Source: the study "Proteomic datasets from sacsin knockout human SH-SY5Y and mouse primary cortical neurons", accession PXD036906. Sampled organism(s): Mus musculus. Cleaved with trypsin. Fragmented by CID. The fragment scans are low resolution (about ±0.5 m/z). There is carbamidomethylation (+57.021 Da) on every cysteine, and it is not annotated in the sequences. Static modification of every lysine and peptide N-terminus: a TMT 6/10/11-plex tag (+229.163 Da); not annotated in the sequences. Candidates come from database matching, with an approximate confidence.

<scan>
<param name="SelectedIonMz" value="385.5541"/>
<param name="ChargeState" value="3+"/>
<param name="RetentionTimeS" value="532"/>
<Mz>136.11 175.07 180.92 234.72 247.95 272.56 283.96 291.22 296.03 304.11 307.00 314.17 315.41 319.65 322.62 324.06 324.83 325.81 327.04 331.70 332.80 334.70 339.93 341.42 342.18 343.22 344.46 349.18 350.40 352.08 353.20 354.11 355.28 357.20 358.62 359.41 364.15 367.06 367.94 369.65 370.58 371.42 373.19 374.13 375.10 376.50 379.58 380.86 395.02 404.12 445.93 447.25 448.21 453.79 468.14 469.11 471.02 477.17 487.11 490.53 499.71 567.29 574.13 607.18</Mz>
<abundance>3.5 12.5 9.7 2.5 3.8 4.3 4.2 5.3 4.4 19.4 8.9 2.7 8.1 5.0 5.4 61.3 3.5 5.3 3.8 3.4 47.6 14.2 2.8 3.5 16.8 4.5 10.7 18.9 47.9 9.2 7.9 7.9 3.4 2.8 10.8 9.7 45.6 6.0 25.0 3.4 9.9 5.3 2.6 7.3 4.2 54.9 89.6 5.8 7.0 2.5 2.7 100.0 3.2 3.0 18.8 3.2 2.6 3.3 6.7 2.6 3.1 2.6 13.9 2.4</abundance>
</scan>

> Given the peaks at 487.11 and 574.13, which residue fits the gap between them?
The spacing of 87.02 matches serine (S), whose residue mass is 87.03.

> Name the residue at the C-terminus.
Arginine, i.e. R.

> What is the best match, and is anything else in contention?
THLSQSPR
Confidence: high

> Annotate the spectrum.
175.07: y(1)
334.70: b(4)++
342.18: y(3)-NH3
344.46: y(6)++
379.58: precursor-H2O+++
468.14: b(2)
469.11: b(2) isotope
487.11: y(4)
574.13: y(5)